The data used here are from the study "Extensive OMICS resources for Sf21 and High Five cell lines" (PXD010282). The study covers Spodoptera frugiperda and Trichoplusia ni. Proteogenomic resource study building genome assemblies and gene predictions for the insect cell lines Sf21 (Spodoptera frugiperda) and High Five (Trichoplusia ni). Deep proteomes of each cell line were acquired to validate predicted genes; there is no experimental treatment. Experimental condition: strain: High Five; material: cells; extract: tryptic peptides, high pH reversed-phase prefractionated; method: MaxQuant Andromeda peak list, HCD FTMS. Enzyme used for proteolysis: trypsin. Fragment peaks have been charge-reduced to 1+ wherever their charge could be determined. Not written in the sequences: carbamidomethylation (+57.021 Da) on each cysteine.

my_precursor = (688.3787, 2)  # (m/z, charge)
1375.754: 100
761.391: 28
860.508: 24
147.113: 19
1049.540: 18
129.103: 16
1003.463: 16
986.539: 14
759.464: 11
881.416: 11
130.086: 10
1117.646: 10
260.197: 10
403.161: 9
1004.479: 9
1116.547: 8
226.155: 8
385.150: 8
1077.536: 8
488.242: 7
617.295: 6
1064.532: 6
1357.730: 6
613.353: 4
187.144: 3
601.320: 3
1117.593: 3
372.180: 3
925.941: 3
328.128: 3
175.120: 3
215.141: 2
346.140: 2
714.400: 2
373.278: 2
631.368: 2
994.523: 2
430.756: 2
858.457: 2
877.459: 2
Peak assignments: 129.103: y1-H2O | 130.086: y1-NH3 | 147.113: y1 | 260.197: y2 | 328.128: b3-H2O | 346.140: b3 | 373.278: y3 | 385.150: b4-H2O | 403.161: b4 | 430.756: y7(2+) | 613.353: y5-H2O | 617.295: b6 | 631.368: y5 | 759.464: y6 | 860.508: y7 | 1003.463: b9 | 1116.547: b10 | 1117.646: y10 | 1375.754: parent
Shortlist:
  [Gln->pyro-Glu]-QFSGLTKEELLK	0.99
Mods: cyclisation to pyroglutamate on the N-terminus
Chemical formula: C63H102N14O20
Mass error: +2.4 ppm
Stretches of unproven order: Q1-F2